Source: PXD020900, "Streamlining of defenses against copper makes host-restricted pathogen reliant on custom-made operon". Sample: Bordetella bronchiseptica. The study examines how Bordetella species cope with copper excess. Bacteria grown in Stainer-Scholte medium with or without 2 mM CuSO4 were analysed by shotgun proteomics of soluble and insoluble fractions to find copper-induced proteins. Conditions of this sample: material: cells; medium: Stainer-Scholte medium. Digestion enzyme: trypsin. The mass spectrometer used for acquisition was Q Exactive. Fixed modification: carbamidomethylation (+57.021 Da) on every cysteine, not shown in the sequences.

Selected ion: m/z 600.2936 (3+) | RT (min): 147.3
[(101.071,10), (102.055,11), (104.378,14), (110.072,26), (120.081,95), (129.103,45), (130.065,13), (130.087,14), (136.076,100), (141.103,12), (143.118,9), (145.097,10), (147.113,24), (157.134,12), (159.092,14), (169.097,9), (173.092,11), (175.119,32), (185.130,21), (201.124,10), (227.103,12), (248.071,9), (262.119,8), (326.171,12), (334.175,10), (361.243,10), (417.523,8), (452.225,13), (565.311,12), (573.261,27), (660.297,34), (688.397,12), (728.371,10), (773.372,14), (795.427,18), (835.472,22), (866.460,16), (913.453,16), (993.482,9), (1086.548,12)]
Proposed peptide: CSVESTGGSVFNVNTIK
ID confidence: 0.90
Mods: only the fixed ones
Chemical formula: C75H123N21O28S
Calculated monoisotopic mass: 1797.8567 Da
Bonds covered: 5 of 16
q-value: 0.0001
Source protein: TRAP transporter solute receptor, TAXI family (L490_3055, A0ABR4RBG6)
Residues: 74-90
Organism: Bordetella bronchiseptica
Neutral mass: 1797.859 Da
Marked peaks:
| m/z | ion |
|---|---|
| 120.081 | immonium F |
| 129.103 | y1-H2O |
| 147.113 | y1 |
| 835.472 | y7 |
| 130.087 | y1-NH3 |
| 688.397 | y6 |
| 102.055 | immonium E |
| 334.175 | int. SVF |
| 361.243 | y3 |
| 248.071 | b2 |